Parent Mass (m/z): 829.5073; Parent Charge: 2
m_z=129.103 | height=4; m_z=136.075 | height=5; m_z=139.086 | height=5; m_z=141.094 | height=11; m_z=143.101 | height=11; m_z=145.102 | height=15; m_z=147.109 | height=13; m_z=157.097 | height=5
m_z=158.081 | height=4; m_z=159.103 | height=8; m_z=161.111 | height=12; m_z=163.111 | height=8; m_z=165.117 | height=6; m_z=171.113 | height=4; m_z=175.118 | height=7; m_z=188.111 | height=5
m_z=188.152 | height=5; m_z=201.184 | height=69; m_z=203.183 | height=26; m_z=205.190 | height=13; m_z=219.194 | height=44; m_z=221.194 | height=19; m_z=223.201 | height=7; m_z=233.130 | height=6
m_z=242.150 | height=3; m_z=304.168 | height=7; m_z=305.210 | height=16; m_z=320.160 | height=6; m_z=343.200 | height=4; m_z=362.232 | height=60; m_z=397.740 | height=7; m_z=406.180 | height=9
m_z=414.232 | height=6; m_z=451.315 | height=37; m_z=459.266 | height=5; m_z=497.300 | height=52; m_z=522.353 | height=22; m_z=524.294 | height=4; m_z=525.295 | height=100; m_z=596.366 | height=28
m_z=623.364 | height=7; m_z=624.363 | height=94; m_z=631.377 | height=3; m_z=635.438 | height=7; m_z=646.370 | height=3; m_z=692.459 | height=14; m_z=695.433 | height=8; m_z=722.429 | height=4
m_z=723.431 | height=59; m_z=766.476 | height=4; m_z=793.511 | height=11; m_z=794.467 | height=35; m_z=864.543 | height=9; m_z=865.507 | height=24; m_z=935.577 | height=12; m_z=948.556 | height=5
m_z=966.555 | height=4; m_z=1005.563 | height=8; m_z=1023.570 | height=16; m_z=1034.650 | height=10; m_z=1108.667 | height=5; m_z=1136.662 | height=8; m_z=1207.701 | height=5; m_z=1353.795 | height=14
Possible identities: {"[iTRAQ8plex]-GYVVAATGLAK[iTRAQ8plex]": "99%"}
Calculated monoisotopic mass: 1657.0024 Da
Precursor error: -1.4 ppm
Cleavages seen: 10 of 10
Organism: Phaeodactylum tricornutum
Peak assignments:
m_z=129.103 | height=4 | ion=unassigned; m_z=136.075 | height=5 | ion=immonium Y; m_z=139.086 | height=5 | ion=unassigned; m_z=141.094 | height=11 | ion=unassigned; m_z=143.101 | height=11 | ion=unassigned; m_z=145.102 | height=15 | ion=unassigned; m_z=147.109 | height=13 | ion=unassigned; m_z=157.097 | height=5 | ion=unassigned
m_z=158.081 | height=4 | ion=unassigned; m_z=159.103 | height=8 | ion=unassigned; m_z=161.111 | height=12 | ion=unassigned; m_z=163.111 | height=8 | ion=unassigned; m_z=165.117 | height=6 | ion=unassigned; m_z=171.113 | height=4 | ion=VA internal; m_z=175.118 | height=7 | ion=unassigned; m_z=188.111 | height=5 | ion=unassigned
m_z=188.152 | height=5 | ion=unassigned; m_z=201.184 | height=69 | ion=unassigned; m_z=203.183 | height=26 | ion=unassigned; m_z=205.190 | height=13 | ion=unassigned; m_z=219.194 | height=44 | ion=unassigned; m_z=221.194 | height=19 | ion=unassigned; m_z=223.201 | height=7 | ion=unassigned; m_z=233.130 | height=6 | ion=unassigned
m_z=242.150 | height=3 | ion=VAA internal; m_z=304.168 | height=7 | ion=unassigned; m_z=305.210 | height=16 | ion=whole tag; m_z=320.160 | height=6 | ion=unassigned; m_z=343.200 | height=4 | ion=unassigned; m_z=362.232 | height=60 | ion=b1; m_z=397.740 | height=7 | ion=unassigned; m_z=406.180 | height=9 | ion=unassigned
m_z=414.232 | height=6 | ion=unassigned; m_z=451.315 | height=37 | ion=y1; m_z=459.266 | height=5 | ion=unassigned; m_z=497.300 | height=52 | ion=a2; m_z=522.353 | height=22 | ion=y2; m_z=524.294 | height=4 | ion=unassigned; m_z=525.295 | height=100 | ion=b2; m_z=596.366 | height=28 | ion=a3
m_z=623.364 | height=7 | ion=unassigned; m_z=624.363 | height=94 | ion=b3; m_z=631.377 | height=3 | ion=unassigned; m_z=635.438 | height=7 | ion=y3; m_z=646.370 | height=3 | ion=unassigned; m_z=692.459 | height=14 | ion=y4; m_z=695.433 | height=8 | ion=a4; m_z=722.429 | height=4 | ion=unassigned
m_z=723.431 | height=59 | ion=b4; m_z=766.476 | height=4 | ion=a5; m_z=793.511 | height=11 | ion=y5; m_z=794.467 | height=35 | ion=b5; m_z=864.543 | height=9 | ion=y6; m_z=865.507 | height=24 | ion=b6; m_z=935.577 | height=12 | ion=y7; m_z=948.556 | height=5 | ion=unassigned
m_z=966.555 | height=4 | ion=b7; m_z=1005.563 | height=8 | ion=b8-H2O; m_z=1023.570 | height=16 | ion=b8; m_z=1034.650 | height=10 | ion=y8; m_z=1108.667 | height=5 | ion=a9; m_z=1136.662 | height=8 | ion=b9; m_z=1207.701 | height=5 | ion=b10; m_z=1353.795 | height=14 | ion=unassigned

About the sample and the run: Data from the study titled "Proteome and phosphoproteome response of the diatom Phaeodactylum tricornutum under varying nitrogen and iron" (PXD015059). Species sampled: Phaeodactylum tricornutum. Experimental condition: material: cells. Digestion: trypsin. Instrument: LTQ Orbitrap Velos.